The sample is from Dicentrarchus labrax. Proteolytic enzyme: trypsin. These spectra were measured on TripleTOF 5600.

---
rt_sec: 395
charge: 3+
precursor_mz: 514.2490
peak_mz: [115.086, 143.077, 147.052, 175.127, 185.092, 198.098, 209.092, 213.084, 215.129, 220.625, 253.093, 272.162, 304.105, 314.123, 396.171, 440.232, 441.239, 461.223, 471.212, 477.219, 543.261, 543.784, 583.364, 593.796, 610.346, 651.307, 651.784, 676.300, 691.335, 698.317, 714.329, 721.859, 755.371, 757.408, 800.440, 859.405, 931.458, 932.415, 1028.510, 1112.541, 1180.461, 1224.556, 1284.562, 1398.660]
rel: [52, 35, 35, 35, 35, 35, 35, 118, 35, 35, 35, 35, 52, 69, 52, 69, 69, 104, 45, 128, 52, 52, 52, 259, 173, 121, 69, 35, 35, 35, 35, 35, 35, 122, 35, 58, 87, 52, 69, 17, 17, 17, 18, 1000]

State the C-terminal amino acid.
Arginine [R].

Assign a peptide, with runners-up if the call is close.
AAPDTGPC(pam)FGLHQR [confident]

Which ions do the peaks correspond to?
115.086 a2, 220.625 y3 2+, 440.232 y3, 543.261 y9 2+, 593.796 y10 2+, 610.346 y5, 651.307 y11 2+, 757.408 y6, 931.458 y7, 1028.510 y8, 1284.562 y11-NH3, 1398.660 y12

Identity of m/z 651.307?
m/z 651.307 is due to y11 2+, that is, the last 11 residues (DTGPCFGLHQR), charge 2+.

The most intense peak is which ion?
m/z 1398.660 is due to y12, that is, the last 12 residues (PDTGPCFGLHQR), charge 1+.

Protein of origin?
Protein AMBP (LOC127370529, A0A8P4GKL5), residues 239 to 252.

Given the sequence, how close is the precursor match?
theoretical_mz=514.2490; error=0.0 ppm.